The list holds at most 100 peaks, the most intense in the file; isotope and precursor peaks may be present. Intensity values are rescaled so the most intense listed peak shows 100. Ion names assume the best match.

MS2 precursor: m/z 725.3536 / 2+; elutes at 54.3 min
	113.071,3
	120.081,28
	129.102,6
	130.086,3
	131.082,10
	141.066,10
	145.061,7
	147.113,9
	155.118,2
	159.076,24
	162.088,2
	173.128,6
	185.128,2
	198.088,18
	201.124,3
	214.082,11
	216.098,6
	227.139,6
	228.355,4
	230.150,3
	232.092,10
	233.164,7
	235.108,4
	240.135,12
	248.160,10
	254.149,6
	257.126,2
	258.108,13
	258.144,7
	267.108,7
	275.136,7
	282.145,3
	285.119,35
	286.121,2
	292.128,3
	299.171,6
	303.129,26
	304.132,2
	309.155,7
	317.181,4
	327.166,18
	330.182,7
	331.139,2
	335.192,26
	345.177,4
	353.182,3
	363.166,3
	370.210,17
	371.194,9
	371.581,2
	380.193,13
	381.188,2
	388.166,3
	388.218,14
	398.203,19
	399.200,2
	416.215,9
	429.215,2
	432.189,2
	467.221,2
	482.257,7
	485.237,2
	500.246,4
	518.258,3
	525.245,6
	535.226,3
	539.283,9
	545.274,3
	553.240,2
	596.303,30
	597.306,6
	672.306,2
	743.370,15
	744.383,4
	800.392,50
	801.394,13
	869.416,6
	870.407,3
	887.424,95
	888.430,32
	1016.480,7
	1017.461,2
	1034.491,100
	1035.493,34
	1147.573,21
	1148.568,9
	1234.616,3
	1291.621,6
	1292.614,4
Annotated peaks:
m/z 147.11: y1 +K
m/z 248.16: y2 +T
m/z 335.19: y3 +S
m/z 482.26: y4 +F
m/z 539.28: y5 +G
m/z 596.30: y6 +G
m/z 743.37: y7 +F
m/z 800.39: y8 +G
m/z 887.42: y9 +S
m/z 1034.49: y10 +F
m/z 1147.57: y11 +L
m/z 1234.62: y12 +S
m/z 1291.62: y13 +G
m/z 159.08: b2 +AS
m/z 216.10: b3 +G
m/z 303.13: b4 +S
m/z 416.22: b5 +L
m/z 129.10: y1-18
m/z 130.09: y1-17
m/z 230.15: y2-18
m/z 317.18: y3-18
m/z 869.42: y9-18
m/z 1016.48: y10-18
m/z 1017.46: y10-17
m/z 141.07: b2-18
m/z 198.09: b3-18
m/z 285.12: b4-18
m/z 398.20: b5-18
m/z 545.27: b6-18
m/z 131.08: a2
m/z 275.14: a4
m/z 388.22: a5
m/z 145.06: internal SG
m/z 173.13: internal SL-28
m/z 201.12: internal SL
m/z 214.08: internal SGS-18
m/z 232.09: internal SGS
m/z 235.11: internal FS
m/z 240.14: internal GSL-18
m/z 258.14: internal GSL
m/z 292.13: internal FSG
m/z 345.18: internal SGSL
m/z 120.08: imm. F
m/z 286.12: b4-18 isotope
m/z 304.13: b4 isotope
m/z 597.31: y6 isotope
m/z 801.39: y8 isotope
m/z 888.43: y9 isotope
m/z 1035.49: y10 isotope
m/z 1148.57: y11 isotope
m/z 1292.61: y13 isotope
Putative IDs:
1) ASGSLFSGFGGFSTK [99%]
Modifications: none | Formula: C66H96N16O21 | Calculated mass: 1448.6936 Da | Mass error: -0.7 ppm | Explained intensity: 81% | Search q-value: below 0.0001 | Protein match: Localization factor PodJL (podJ, B8GXA0) | Species: Caulobacter vibrioides

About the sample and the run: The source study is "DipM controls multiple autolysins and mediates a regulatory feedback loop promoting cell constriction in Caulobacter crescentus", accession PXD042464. The sample originates from Caulobacter vibrioides. Sample conditions: strain: NA1000 derivative; material: cells; extract: anti-FLAG co-immunoprecipitation after formaldehyde crosslinking. The protease here was trypsin. MS2 spectra: HCD, acquired on Q Exactive Plus.